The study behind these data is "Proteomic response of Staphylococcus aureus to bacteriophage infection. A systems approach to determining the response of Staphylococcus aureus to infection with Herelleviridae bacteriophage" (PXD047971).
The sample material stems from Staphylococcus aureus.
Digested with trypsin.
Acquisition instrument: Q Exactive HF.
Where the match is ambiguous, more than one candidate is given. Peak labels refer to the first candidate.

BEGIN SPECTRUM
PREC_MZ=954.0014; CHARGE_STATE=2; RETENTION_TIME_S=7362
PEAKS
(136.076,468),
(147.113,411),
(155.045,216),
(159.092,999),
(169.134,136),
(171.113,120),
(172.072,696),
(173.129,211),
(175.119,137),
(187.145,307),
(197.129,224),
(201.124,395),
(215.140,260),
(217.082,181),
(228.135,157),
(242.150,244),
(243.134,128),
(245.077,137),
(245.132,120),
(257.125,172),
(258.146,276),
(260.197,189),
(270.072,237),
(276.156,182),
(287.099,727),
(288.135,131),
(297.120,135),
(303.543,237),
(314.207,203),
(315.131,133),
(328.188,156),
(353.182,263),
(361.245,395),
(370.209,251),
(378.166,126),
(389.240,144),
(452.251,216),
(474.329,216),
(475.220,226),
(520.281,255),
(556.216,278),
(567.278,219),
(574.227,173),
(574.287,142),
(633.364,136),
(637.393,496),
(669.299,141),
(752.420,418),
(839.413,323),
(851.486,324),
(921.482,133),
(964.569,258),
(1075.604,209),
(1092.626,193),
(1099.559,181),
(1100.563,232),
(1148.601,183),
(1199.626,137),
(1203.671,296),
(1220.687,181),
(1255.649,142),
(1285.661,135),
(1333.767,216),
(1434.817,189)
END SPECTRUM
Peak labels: y1 = 147.11 | y2 = 260.20 | y3 = 361.25 | y4 = 474.33 | y5 = 637.39 | y6 = 752.42 | y7 = 851.49 | y8 = 964.57 | y9 = 1092.63 | y10 = 1220.69 | y11 = 1333.77 | y12 = 1434.82 | b2 = 172.07 | b3 = 287.10 | b5 = 574.23 | y9-NH3 = 1075.60 | y10-NH3 = 1203.67 | b2-NH3 = 155.05 | b3-NH3 = 270.07 | b5-H2O = 556.22 | b6-H2O = 669.30 | int. TL-CO = 187.15 | int. TL-H2O = 197.13 | int. TL = 215.14 | int. LQ = 242.15 | int. QQ = 257.13 | int. WT = 288.14 | int. LVD = 328.19 | int. LQQ = 370.21 | int. VDY = 378.17 | Y immonium = 136.08 | W immonium = 159.09
Call: NGDWTLQQLVDYLTIK
Assignment confidence: 99%
Cleavages seen: 14 of 15
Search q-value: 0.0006
Protein: Dihydroorotase (pyrC, P65905)
Location: 340-355
Species: Staphylococcus aureus
Observed mass: 1905.988 Da
Residues whose order the peaks leave open: N1-G2